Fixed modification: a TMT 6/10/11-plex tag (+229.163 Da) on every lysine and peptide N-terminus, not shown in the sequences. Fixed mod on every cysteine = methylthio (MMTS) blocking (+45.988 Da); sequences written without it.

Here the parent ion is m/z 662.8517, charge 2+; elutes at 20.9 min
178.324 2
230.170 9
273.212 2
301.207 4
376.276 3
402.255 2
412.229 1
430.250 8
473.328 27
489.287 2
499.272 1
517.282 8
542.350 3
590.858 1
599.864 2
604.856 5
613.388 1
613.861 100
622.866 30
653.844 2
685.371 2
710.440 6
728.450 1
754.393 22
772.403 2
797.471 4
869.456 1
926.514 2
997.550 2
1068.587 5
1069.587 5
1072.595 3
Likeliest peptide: AESPAS[+79.9663]PK 99%
Modifications: phosphorylation on S6 | Theoretical neutral mass: 1323.6841 Da | Precursor error: +3.6 ppm | Explained intensity: 77% | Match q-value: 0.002 | Source protein: Nascent polypeptide-associated complex subunit alpha, muscle-specific form (Naca, P70670) | Position in protein: 1280-1287 | Species: Mus musculus | Stretches of unproven order: P4-A5
Matched peaks: y1 at 376.276; y2 at 473.328; b1 at 301.207; b2 at 430.250; b3 at 517.282; b5 at 685.371; y3-H3PO4 at 542.350; y4-H3PO4 at 613.388; y5-H3PO4 at 710.440; y6-H3PO4 at 797.471; y7-H3PO4 at 926.514; b3-H2O at 499.272; b6-H3PO4 at 754.393; a1 at 273.212; a2 at 402.255; a3 at 489.287; prec-H3PO4 2+ at 613.861; prec-H2O 2+ at 653.844; intact tag at 230.170

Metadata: This sample is of Mus musculus origin. The sample: strain: C57BL/6J; material: quadriceps muscle; extract: TiO2 phosphopeptide enrichment (acetyl-lysine flow-through); sex: male; mixed groups: young, aged, aged + Corylin, pooled reference. The protease here was trypsin. The instrument used was Orbitrap Fusion Lumos.